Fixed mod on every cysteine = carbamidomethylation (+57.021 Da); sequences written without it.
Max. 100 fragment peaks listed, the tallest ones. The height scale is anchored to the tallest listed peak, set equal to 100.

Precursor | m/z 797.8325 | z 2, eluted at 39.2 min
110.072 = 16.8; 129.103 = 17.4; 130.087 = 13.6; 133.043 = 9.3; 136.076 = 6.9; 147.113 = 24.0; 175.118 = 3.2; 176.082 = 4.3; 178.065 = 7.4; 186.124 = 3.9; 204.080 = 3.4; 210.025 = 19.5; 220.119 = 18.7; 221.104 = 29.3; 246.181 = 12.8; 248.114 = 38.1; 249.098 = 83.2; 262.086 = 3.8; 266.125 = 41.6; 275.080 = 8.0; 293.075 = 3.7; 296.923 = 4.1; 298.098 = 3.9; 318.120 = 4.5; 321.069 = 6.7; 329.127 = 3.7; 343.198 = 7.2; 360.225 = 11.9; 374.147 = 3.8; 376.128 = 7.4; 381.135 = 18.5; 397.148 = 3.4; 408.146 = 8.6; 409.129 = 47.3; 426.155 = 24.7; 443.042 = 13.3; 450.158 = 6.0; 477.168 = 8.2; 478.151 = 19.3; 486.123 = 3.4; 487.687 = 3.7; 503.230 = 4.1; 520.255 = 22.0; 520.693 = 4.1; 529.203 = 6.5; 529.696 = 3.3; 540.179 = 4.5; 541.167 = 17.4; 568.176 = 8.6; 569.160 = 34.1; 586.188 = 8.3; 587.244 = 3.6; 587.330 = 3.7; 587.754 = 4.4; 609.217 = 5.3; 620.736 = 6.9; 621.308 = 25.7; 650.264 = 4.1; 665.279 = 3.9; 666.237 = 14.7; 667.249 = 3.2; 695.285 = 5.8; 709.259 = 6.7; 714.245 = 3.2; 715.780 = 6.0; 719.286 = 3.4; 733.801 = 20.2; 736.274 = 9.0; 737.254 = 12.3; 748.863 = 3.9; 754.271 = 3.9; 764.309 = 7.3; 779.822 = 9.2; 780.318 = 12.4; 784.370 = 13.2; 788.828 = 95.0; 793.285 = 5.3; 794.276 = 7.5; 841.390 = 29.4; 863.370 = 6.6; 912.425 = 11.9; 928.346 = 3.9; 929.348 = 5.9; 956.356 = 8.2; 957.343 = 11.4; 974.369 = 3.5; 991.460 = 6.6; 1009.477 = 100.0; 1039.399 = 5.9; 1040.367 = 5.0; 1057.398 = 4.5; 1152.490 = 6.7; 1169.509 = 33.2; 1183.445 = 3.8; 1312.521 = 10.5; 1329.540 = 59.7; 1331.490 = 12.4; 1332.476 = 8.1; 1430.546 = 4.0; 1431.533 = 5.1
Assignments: 147.11 -> y1, 246.18 -> y2, 360.23 -> y3, 520.26 -> y4, 621.31 -> y5, 784.37 -> y6, 841.39 -> y7, 912.43 -> y8, 1009.48 -> y9, 1169.51 -> y10, 1329.54 -> y11, 665.28 -> y11^2, 733.80 -> y12^2, 266.13 -> b2, 426.16 -> b3, 586.19 -> b4, 754.27 -> b6, 974.37 -> b8, 487.69 -> b8^2, 129.10 -> y1-18, 130.09 -> y1-17, 343.20 -> y3-17, 503.23 -> y4-17, 991.46 -> y9-18, 1152.49 -> y10-17, 1312.52 -> y11-17, 248.11 -> b2-18, 249.10 -> b2-17, 408.15 -> b3-18, 409.13 -> b3-17, 568.18 -> b4-18, 569.16 -> b4-17, 736.27 -> b6-18, 737.25 -> b6-17, 793.29 -> b7-18, 794.28 -> b7-17, 397.15 -> b7-18^2, 956.36 -> b8-18, 957.34 -> b8-17, 1057.40 -> b9-18, 529.20 -> b9-18^2, 529.70 -> b9-17^2, 609.22 -> b10-18^2, 666.24 -> b11-18^2, 1430.55 -> b12-18, 1431.53 -> b12-17, 715.78 -> b12-18^2, 788.83 -> p-18^2, 262.09 -> TC internal, 275.08 -> CN internal, 293.08 -> CC-28 internal, 298.10 -> HC internal, 321.07 -> CC internal, 329.13 -> CPA internal, 374.15 -> CNV internal, 376.13 -> TCN internal, 650.26 -> PAGYTC internal, 110.07 -> imm. H, 133.04 -> imm. C(cam), 136.08 -> imm. Y
Ranked matches: {"QHCCPAGYTCNVK": 0.99}
Modifications: only the fixed ones | Calculated mass: 1593.6487 Da | Mass error: +1.1 ppm | Backbone bonds with an ion: 12 of 12 | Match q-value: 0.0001 | Source protein: Progranulin (Grn, P28798) | Protein's organism: Mus musculus | Neutral mass: 1593.650 Da

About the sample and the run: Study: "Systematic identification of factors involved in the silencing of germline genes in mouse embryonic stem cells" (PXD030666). The analysed material came from Mus musculus. Sample conditions: material: embryonic stem cells; genotype: Usp7 knockout; treatment: anti-USP7 immunoprecipitation; extract: USP7 immunoprecipitate. The sample was digested using trypsin. These spectra were measured on Q Exactive Plus.